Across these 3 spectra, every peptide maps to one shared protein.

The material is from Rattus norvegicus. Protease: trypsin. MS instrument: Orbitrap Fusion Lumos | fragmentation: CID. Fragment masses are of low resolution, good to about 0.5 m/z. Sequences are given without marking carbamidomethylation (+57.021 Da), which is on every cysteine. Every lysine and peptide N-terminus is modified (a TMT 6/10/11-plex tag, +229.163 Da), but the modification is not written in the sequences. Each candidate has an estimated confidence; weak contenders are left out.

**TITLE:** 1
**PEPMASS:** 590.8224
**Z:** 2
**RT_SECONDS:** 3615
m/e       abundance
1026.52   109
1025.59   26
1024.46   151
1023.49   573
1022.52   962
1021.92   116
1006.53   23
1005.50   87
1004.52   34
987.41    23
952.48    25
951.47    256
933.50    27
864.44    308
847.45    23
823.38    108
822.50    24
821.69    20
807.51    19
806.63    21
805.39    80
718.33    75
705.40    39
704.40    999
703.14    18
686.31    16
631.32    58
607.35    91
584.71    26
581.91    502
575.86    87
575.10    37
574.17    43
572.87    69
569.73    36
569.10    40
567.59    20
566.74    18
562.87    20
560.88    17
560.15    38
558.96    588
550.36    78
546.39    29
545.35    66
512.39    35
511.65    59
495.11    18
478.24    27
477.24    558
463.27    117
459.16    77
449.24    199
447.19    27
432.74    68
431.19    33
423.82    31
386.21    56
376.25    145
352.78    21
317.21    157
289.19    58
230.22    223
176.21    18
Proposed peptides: {"SCPGSSK": "99%"}
Explained peaks: y5 704.40 | b2 477.24 | precursor-H2O²⁺ 581.91 | y6 864.44 | a2 449.24 | b1 317.21 | y1 376.25 | y2 463.27 | y4 607.35 | b6 805.39 | y3 550.36 | b2-H2O 459.16 | b5 718.33 | y6²⁺ 432.74 | b4 631.32 | a1 289.19 | b3 574.17 | y5+i 705.40 | b2+i 478.24 | y6-NH3 847.45 | y5²⁺ 352.78

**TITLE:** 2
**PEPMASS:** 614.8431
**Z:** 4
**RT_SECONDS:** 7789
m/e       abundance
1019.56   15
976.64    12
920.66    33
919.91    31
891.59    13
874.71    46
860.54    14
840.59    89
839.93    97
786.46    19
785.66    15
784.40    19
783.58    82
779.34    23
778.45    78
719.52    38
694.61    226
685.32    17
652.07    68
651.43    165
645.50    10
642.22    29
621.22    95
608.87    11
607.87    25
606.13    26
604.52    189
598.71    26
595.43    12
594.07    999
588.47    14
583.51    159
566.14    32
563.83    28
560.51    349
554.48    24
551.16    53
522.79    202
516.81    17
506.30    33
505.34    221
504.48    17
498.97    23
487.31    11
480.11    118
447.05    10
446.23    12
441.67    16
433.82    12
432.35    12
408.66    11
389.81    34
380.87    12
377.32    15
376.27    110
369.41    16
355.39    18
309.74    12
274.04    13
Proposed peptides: {"SWPHEKVDGALCLEK": "99%"}
Explained peaks: b11³⁺ 560.51 | b14³⁺ 694.61 | y2 505.34 | b10³⁺ 522.79 | b13³⁺ 651.43 | b8³⁺ 480.11 | y1 376.27 | b11²⁺ 839.93 | b10²⁺ 783.58 | y4 778.45 | y4²⁺ 389.81 | y2+i 506.30 | y4+i 779.34 | y1+i 377.32

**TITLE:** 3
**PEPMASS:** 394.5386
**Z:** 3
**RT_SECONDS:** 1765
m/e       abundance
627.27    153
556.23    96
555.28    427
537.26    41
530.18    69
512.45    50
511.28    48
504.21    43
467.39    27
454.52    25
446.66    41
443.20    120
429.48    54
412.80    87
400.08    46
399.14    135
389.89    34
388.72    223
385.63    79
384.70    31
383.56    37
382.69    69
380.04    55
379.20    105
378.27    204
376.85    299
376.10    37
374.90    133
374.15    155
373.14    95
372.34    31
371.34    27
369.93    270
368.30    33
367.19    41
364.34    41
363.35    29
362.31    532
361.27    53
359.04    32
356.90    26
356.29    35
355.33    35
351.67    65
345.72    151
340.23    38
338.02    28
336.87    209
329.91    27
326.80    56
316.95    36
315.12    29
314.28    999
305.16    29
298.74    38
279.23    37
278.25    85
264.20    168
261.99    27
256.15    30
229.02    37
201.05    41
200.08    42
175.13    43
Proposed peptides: {"STHPMHSR": "99%"}
Explained peaks: y5²⁺ 314.28 | b3 555.28 | precursor-H2O³⁺ 388.72 | y5 627.27 | y3 399.14 | b3+i 556.23 | b3²⁺ 278.25 | y4 530.18 | y3+i 400.08 | y1 175.13

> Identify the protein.
Hemopexin (Hpx, P20059).

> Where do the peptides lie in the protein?
STHPMHSR (247-254), SCPGSSK (363-369), SWPHEKVDGALCLEK (395-409).

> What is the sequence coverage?
Residue count: 30 covered of 460 total (7%).